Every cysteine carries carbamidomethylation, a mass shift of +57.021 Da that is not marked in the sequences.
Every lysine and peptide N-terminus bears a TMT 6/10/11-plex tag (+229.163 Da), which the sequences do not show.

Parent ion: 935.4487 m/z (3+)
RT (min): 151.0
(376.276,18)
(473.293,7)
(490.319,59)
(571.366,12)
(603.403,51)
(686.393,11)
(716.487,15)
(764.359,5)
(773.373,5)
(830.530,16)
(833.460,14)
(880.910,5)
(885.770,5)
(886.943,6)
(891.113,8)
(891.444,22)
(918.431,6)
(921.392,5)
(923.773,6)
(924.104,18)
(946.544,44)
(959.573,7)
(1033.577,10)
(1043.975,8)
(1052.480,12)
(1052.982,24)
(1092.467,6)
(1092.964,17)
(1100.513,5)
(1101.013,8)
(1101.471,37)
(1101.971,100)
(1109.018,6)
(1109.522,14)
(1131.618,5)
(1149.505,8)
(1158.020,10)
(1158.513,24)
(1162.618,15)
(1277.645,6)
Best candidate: ELVDFLSEDS[Phospho]DNGDENLLNK
Confidence in the match: 0.99
Alternative assignments: -
Mods: phosphorylation on S10 | Theoretical neutral mass: 2803.3207 Da | Precursor error: +1.3 ppm | Explained intensity: 51% | Species: Plasmodium falciparum | Observed mass: 2803.324 Da | Stretches of unproven order: E1-V3, S10-N12, G13-D14
Identified fragments:
376.276	y1
490.319	y2
603.403	y3
716.487	y4
830.530	y5
959.573	y6
1131.618	y8
571.366	b3
686.393	b4
833.460	b5
946.544	b6
1033.577	b7
1162.618	b8
1277.645	b9
473.293	y2-17
880.910	y14-98^2+
921.392	y14-17^2+
1158.020	y18-18^2+
1158.513	y18-17^2+

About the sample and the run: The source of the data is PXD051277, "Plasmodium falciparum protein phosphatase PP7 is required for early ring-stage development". The sample was prepared from Plasmodium falciparum 3D7. Saponin-lysed schizont pellets, urea lysis, LysC/trypsin digestion, TMT10plex labelling and pooling, SMOAC (TiO2 then Fe-NTA) phosphopeptide enrichment, basic reversed-phase fractionation; Orbitrap Eclipse with HCD MS2 or SPS-MS3 acquisition. The sample: strain: 3D7 DiCre PP7-HA:loxP; material: schizonts (saponin-lysed parasite pellet); medium: RPMI 1640 with Albumax II in human erythrocytes; extract: SMOAC phosphopeptide enrichment, basic reversed-phase fractionation; tmt channels: vehicle (DMSO) vs rapamycin-induced PP7 disruption, 5 each; fraction: fraction 4. Digest: trypsin. Instrument and fragmentation method: Orbitrap Eclipse, CID.